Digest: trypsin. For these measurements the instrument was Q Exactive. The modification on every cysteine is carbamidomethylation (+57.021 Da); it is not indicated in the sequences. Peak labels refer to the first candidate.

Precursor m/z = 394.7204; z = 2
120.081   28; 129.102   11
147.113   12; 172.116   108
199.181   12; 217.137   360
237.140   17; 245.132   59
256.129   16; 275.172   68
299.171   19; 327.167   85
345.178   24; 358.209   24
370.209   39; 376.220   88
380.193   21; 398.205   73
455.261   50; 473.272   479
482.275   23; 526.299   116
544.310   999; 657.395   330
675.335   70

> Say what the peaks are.
y1 at 147.113, y3 at 275.172, y4 at 376.220, y5 at 473.272, y5^2+ at 237.140, y6 at 544.310, y7 at 657.395, b2 at 245.132, y1-H2O at 129.102, y4-H2O at 358.209, y5-H2O at 455.261, y6-H2O at 526.299, a2 at 217.137, int PTG at 256.129, int APTG at 327.167

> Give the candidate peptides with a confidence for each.
MIAPTGAK (prob. 0.99)

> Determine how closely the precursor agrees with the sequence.
The calculated m/z is 394.7204, so the error is 0.0 ppm.